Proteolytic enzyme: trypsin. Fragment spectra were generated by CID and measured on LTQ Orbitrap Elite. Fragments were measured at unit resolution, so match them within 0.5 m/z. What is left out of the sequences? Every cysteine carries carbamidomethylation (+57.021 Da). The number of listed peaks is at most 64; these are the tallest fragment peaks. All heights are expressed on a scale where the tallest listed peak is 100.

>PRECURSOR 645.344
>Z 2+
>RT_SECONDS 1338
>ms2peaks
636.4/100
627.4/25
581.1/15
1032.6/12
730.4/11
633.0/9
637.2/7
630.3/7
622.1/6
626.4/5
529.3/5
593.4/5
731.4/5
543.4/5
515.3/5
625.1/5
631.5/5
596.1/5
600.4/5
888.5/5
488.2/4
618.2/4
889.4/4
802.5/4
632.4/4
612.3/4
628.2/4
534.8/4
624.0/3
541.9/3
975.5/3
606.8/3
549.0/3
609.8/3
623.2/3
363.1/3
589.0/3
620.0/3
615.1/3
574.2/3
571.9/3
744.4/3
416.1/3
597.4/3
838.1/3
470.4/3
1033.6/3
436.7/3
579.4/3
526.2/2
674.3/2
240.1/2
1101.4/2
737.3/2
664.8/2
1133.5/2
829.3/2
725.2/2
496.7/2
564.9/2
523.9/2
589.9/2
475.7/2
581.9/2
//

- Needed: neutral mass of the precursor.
  Subtract 1.00728 from the m/z and multiply the result by 2: 1288.673 Da.

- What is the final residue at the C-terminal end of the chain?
  Arginine, written R.

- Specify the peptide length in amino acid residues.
  12 residues.

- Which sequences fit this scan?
  EKGSSASQVLQR - very strong

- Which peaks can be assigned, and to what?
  [(240.1, "b2-H2O"), (515.3, "y4"), (581.1, "y11(2+)"), (626.4, "y5-NH3"), (630.3, "b7-NH3"), (636.4, "p-H2O(2+)"), (730.4, "y6"), (731.4, "y6+i"), (888.5, "y8"), (975.5, "y9"), (1032.6, "y10"), (1033.6, "y10+i")]